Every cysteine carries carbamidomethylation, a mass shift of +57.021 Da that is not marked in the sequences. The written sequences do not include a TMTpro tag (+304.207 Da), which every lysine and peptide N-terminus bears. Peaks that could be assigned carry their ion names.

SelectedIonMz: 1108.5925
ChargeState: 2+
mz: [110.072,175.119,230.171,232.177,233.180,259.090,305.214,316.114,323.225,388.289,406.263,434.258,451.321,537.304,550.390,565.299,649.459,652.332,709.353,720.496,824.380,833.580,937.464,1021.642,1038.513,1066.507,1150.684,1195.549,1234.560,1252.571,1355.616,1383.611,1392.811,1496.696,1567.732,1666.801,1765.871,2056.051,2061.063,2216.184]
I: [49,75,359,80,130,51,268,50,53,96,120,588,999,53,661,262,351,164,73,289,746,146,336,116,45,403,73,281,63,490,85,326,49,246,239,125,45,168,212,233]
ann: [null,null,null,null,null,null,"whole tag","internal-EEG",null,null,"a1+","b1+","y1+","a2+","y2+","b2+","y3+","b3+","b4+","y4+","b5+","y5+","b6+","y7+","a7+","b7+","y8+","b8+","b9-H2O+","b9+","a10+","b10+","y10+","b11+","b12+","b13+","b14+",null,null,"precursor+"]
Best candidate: EMSGDLEEGMLAVVK
Match probability: 99%
PTMs: only the fixed ones; Monoisotopic mass: 2215.1725 Da; Share of listed intensity explained: 86%; Bond coverage: 14 of 14; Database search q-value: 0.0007; Protein match: Annexin A11 (ANXA11, P50995); Organism: Homo sapiens; Measured neutral mass: 2215.170 Da

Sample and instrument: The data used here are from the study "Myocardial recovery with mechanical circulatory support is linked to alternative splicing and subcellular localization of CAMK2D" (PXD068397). The sample was sourced from Homo sapiens. Digestion protease: trypsin. Tandem mass spectra were obtained on Q Exactive HF-X. Fragment peaks have been charge-reduced to 1+ wherever their charge could be determined.